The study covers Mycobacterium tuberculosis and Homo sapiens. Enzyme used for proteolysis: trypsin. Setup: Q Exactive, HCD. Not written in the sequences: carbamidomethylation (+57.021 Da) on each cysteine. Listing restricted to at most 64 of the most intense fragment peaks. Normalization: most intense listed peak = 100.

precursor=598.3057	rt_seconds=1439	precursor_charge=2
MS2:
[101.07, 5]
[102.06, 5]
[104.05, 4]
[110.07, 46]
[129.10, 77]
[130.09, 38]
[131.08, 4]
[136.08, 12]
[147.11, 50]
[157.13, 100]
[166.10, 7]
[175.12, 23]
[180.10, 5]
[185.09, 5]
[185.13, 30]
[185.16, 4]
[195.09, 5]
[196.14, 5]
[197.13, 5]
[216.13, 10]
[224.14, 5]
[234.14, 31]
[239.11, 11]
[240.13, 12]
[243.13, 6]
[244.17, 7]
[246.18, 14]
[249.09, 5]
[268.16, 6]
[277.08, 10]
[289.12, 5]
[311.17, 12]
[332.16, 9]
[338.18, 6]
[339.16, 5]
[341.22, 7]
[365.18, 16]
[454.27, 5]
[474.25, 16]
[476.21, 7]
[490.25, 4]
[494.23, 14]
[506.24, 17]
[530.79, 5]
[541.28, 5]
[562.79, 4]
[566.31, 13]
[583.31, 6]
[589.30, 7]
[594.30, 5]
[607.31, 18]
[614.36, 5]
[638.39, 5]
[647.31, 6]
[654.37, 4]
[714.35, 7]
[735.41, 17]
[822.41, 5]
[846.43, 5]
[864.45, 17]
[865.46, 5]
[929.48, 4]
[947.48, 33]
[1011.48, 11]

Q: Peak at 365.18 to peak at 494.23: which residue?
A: The gap is 129.05, which matches glutamate (E), residue mass 129.04.

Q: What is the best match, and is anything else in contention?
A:
1. AIM(+15.99)EKLEMSK (almost certain)

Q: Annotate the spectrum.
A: imm(E) = 102.06, imm(M) = 104.05, y1-H2O+ = 129.10, y1-NH3+ = 130.09, y1+ = 147.11, a2+ = 157.13, b2+ = 185.13, y2-H2O+ = 216.13, y2+ = 234.14, int. LE = 243.13, int. M(+15.99)E-CO = 249.09, b3-CH4SO+ = 268.16, int. M(+15.99)E = 277.08, b3+ = 332.16, y3+ = 365.18, y8-CH4SO++ = 474.25, y4-H2O+ = 476.21, y4+ = 494.23, y8++ = 506.24, y9-CH4SO++ = 530.79, y9++ = 562.79, precursor-CH4SO++ = 566.31, b5+ = 589.30, y5+ = 607.31, y6+ = 735.41, y7-H2O+ = 846.43, y7+ = 864.45, y8-CH4SO+ = 947.48, y8+ = 1011.48

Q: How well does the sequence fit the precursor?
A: The theoretical value, m/z 598.3067, yields a relative error of -1.7 ppm.

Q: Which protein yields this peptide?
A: Plasma protease C1 inhibitor (SERPING1, P05155, Homo sapiens), residues 381 to 390.

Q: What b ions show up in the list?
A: b2, b3 and b5.

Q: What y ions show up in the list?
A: y1, y2, y3, y4, y5, y6, y7, y8 and y9.